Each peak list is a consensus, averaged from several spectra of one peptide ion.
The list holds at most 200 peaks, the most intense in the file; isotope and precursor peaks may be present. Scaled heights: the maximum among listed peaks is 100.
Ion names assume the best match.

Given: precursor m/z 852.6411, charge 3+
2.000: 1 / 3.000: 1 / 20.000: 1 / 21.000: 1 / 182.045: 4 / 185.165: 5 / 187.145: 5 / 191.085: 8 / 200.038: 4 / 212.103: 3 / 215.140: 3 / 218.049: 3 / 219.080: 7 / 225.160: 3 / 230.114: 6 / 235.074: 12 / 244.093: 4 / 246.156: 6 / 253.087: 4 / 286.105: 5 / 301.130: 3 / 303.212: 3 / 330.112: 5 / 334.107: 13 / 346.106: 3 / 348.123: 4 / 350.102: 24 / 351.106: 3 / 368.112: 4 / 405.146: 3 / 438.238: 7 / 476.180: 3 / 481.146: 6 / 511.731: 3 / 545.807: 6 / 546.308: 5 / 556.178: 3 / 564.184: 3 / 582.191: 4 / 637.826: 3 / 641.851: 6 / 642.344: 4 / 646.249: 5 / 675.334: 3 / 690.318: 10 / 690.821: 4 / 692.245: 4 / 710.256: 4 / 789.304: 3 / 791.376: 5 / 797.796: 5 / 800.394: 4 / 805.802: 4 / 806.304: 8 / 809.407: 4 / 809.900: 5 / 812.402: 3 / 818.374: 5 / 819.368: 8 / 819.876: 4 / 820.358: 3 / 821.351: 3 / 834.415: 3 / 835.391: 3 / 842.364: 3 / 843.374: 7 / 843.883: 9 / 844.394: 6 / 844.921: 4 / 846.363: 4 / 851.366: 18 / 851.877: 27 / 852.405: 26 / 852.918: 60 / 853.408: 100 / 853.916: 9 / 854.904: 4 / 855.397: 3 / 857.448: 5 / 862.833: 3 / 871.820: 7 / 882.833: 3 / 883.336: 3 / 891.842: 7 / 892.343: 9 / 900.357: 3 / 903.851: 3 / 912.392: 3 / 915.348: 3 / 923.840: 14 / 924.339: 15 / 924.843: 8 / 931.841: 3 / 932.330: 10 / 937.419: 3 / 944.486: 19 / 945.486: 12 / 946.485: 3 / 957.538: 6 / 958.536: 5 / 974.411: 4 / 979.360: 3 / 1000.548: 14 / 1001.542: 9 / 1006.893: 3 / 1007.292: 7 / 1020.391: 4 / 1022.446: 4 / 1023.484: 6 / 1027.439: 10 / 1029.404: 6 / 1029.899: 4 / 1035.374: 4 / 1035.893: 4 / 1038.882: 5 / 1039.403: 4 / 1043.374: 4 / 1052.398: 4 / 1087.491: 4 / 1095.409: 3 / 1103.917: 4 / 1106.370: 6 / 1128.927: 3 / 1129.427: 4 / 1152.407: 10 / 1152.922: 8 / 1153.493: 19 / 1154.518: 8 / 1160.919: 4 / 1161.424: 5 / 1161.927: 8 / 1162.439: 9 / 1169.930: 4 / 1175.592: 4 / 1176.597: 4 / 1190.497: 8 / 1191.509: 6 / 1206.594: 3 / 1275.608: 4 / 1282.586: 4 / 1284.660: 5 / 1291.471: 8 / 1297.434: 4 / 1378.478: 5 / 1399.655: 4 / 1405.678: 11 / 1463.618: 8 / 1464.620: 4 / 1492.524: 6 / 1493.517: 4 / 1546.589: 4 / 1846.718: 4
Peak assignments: 253.087: y2; 368.112: y3; 556.178: y5; 1297.434: y12; 1846.718: y17; 923.840: y17++; 219.080: b2; 334.107: b3; 481.146: b4; 582.191: b5; 710.256: b6; 1029.404: b19++; 1152.407: b21++; 235.074: y2-H2O; 350.102: y3-H2O; 891.842: y17-CH4SO++; 979.360: y18-NH3++; 1160.919: y21-NH3++; 564.184: b5-H2O; 646.249: b6-CH4SO; 692.245: b6-H2O; 789.304: b7-H2O; 1020.391: b19-H2O++; 191.085: a2; 351.106: y3-H2O iso1; 892.343: y17-CH4SO++ iso1; 924.339: y17++ iso1; 924.843: y17++ iso2; 1029.899: b19++ iso1; 1152.922: b21++ iso1; 1161.424: y21-NH3++ iso1; 1161.927: y21-NH3++ iso2; 1162.439: y21-NH3++ iso3
Putative peptide: SMDM(+15.99)TQPEGEHSAHEGMEGMDM(+15.99)S
Reliability: good, 85%
Other candidates: SM(+15.99)DMTQPEGEHSAHEGMEGMDM(+15.99)S (speculative, 5%)
The site of the modification is ambiguous.
Theoretical neutral mass: 2554.9015 Da | Organism: Escherichia coli | Residues the ladder does not order: S1-M2, P7-H11, S12-E18, M22-S23

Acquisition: The sample was prepared from Escherichia coli. Fragmentation = HCD.